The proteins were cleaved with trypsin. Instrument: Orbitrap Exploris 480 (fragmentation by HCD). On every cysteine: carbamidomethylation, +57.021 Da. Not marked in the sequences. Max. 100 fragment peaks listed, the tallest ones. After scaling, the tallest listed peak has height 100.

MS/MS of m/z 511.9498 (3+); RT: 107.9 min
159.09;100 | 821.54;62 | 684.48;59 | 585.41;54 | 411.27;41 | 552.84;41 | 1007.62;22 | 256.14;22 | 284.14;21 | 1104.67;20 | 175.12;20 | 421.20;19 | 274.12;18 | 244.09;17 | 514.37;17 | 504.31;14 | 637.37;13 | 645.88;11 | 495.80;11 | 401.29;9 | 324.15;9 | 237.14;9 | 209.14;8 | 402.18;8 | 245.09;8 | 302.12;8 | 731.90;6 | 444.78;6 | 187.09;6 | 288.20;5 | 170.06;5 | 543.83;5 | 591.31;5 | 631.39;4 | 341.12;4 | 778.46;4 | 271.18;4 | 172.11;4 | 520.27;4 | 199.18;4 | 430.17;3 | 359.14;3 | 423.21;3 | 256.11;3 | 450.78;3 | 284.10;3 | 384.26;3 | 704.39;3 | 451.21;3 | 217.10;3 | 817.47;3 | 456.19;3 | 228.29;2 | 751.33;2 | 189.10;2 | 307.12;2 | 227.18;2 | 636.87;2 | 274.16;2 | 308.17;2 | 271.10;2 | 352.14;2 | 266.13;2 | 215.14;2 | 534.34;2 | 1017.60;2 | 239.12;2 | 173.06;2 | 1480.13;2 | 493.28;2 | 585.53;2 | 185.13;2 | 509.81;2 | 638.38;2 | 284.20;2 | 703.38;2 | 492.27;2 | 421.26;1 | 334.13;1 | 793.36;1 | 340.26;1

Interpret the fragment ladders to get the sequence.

A precursor at m/z 511.9498 with charge 3+ means a neutral mass of 1532.828 Da.

Take water plus a proton (19.018) as the start and read the y series from the C-terminus:
y1 175.12: +156.10 = R
y2 288.20: +113.08 = L/I
y3 401.29: +113.09 = L/I
y4 514.37: +113.08 = L/I
y5 585.41: +71.04 = A
y6 684.48: +99.07 = V
y7 821.54: +137.06 = H
y8 1007.62: +186.08 = W
y9 1104.67: +97.05 = P
What remains between the final y ion and the whole peptide (MH+)? 429.16 = residues left unassigned

b series | from N-terminus | start H+ (1.007):
b? 244.09: +243.08 = tentatively D + Q, or E + N, or G + W, order unknown
b? 430.17: +186.08 = W

From these steps alone: (243.08 Da)WPWHVALLLR. L stands for leucine or isoleucine, which have the same mass.

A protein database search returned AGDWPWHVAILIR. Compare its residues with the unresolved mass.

AGD weighs 243.086, for the gap of 243.08.
Whole peptide: calculated 1532.825 Da, measured 1532.828.

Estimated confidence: almost certain
Annotation:
- 175.12: y1 +R
- 288.20: y2 +I
- 401.29: y3 +L
- 514.37: y4 +I
- 585.41: y5 +A
- 684.48: y6 +V
- 821.54: y7 +H
- 411.27: y7 2+
- 1007.62: y8 +W
- 504.31: y8 2+
- 1104.67: y9 +P
- 552.84: y9 2+
- 645.88: y10 2+ +W
- 731.90: y12 2+ +GD
- 244.09: b3 +AGD
- 430.17: b4 +W
- 271.18: y2-NH3
- 384.26: y3-NH3
- 495.80: y8-NH3 2+
- 637.37: y10-NH3 2+
- 402.18: a4
- 173.06: internal GD
- 185.13: internal AI
- 199.18: internal IL-CO
- 209.14: internal HV-CO
- 227.18: internal IL
- 237.14: internal HV
- 256.14: internal WP-CO
- 274.12: internal DW-CO
- 284.14: internal WP
- 284.20: internal VAI
- 302.12: internal DW
- 308.17: internal HVA
- 324.15: internal WH
- 340.26: internal ILI
- 359.14: internal GDW
- 421.20: internal PWH
- 421.26: internal HVAI
- 423.21: internal WHV
- 456.19: internal GDWP
- 520.27: internal PWHV
- 591.31: internal PWHVA
- 704.39: internal PWHVAI
- 159.09: Imm-W